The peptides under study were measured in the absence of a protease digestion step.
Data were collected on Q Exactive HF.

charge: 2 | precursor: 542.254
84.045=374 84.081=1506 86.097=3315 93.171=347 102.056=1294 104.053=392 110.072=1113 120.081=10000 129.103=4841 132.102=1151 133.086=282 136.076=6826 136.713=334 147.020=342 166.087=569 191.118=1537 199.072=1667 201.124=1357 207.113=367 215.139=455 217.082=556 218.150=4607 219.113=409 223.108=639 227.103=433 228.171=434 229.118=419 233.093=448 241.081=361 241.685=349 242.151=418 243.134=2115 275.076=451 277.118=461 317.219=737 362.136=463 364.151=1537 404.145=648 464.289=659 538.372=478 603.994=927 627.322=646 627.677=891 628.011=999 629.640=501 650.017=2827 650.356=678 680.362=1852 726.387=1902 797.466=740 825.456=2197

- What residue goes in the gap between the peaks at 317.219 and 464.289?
  A gap of 147.070 fits phenylalanine (F), residue mass 147.068.

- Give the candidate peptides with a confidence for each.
  (pyro)-QEYSEFVKA, almost certain

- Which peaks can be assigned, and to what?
  - a(1), 84.05
- immonium K-17, 84.08
- immonium E, 102.06
- immonium F, 120.08
- immonium Y, 136.08
- y(2)-17, 201.12
- y(2), 218.15
- b(2), 241.08
- y(3), 317.22
- int. SEF, 364.15
- b(3), 404.15
- y(4), 464.29
- y(6), 680.36

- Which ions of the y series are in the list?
  y2, y3, y4 and y6.

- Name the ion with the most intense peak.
  The signal at m/z 120.081 is annotated immonium F: the immonium ion of phenylalanine.

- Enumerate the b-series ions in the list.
  b2 and b3.